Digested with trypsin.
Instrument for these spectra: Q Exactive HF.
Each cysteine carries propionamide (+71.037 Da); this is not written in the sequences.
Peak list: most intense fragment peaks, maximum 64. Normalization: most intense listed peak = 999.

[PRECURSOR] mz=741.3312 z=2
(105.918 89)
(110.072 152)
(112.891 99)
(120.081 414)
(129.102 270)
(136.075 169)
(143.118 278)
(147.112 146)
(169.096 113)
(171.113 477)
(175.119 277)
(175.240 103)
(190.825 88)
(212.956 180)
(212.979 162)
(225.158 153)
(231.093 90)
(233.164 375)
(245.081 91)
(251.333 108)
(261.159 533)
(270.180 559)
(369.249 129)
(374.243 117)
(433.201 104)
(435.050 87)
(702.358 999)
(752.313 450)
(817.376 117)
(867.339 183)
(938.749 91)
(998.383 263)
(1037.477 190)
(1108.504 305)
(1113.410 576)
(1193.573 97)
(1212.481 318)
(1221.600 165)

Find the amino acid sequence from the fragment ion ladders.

The neutral mass of the precursor (m/z 741.3312, 2+) is 1480.648 Da.

y ladder (C-terminus first), start = water + proton (19.018):
y1 175.119: +156.101 = R
y3 433.201: +258.082 = tentatively E + E
y(n) 752.313: +319.112 = unidentified residues
y(n) 867.339: +115.026 = D
y(n) 998.383: +131.044 = M
y(n) 1113.410: +115.027 = D
y(n) 1212.481: +99.071 = V
Final y -> MH+: 269.17 = a mass that would fit L/I + R

The b ions, taken from the N-terminus, build up from a proton (1.007):
b2 171.113: +170.106 = a mass that would fit A + V, or G + L/I
b3 270.180: +99.067 = V
b4 369.249: +99.069 = V

That gives <170.106>VVDMD<319.112><258.082>R; these steps do not settle the rest.

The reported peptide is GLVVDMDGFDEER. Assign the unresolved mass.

The gap of 170.106 is GL, calculated 170.106.
The gap of 319.112 is GFD, calculated 319.117.
The gap of 258.082 is EE, calculated 258.085.
Total: 1480.650 Da calculated, 1480.648 Da from the precursor.

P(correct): 99%
Identified fragments:
- F immonium, 120.081
- a2+, 143.118
- b2+, 171.113
- y1+, 175.119
- b3+, 270.180
- b4+, 369.249
- y3+, 433.201
- y6+, 752.313
- y7+, 867.339
- y8+, 998.383
- y9+, 1113.410
- y10+, 1212.481